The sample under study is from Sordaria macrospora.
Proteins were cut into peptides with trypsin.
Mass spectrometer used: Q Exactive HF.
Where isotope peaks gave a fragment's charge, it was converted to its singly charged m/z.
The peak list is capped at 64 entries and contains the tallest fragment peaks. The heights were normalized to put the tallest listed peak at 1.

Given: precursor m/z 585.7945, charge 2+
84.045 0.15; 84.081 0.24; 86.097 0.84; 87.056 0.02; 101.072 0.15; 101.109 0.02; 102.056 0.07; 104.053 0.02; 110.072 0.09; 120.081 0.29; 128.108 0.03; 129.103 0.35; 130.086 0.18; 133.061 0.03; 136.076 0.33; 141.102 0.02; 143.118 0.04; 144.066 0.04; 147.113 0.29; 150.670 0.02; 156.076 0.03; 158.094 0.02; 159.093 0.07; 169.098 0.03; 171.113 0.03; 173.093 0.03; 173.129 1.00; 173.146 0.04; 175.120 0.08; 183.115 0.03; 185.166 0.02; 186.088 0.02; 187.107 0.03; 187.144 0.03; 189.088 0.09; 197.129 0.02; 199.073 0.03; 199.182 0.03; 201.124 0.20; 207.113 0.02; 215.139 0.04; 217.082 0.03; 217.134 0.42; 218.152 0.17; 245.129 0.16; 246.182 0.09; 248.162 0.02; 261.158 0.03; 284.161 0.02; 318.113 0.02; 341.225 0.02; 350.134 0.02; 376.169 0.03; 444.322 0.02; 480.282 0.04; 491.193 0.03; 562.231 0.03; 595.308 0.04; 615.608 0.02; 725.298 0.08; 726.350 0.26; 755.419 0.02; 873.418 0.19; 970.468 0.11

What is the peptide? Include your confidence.
TVPFMDAYVK (0.99)

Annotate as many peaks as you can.
- 147.11: y(1)
- 246.18: y(2)
- 480.28: y(4)
- 595.31: y(5)
- 726.35: y(6)
- 873.42: y(7)
- 970.47: y(8)
- 201.12: b(2)
- 129.10: y(1)-18
- 130.09: y(1)-17
- 183.12: b(2)-18
- 173.13: a(2)
- 197.13: int. VP
- 217.13: int. PF-28
- 245.13: int. PF
- 318.11: int. MDA
- 350.13: int. DAY
- 376.17: int. PFM
- 491.19: int. PFMD
- 562.23: int. PFMDA
- 725.30: int. PFMDAY
- 84.08: Imm-K-17
- 101.11: Imm-K
- 104.05: Imm-M
- 120.08: Imm-F
- 136.08: Imm-Y